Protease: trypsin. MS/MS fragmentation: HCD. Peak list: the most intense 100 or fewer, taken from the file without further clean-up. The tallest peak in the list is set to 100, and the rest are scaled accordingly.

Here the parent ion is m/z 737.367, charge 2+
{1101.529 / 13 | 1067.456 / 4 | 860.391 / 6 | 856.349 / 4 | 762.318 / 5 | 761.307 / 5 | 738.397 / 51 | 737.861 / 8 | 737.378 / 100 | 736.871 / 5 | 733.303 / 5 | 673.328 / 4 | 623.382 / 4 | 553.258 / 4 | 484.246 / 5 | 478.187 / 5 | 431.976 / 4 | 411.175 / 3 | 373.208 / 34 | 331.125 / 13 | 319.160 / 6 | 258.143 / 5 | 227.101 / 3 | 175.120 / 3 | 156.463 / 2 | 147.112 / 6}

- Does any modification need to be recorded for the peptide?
  Modified: yes (carbamidomethylation on C4).

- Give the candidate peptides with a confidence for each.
  KEDC[Carbamidomethyl]DIVLQPEK 99%

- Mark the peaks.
  y1 (147.112), y3 (373.208), y11++ (673.328), b2 (258.143), b6 (761.307), b7 (860.391), b9 (1101.529), y4-NH3 (484.246), internal-PE (227.101)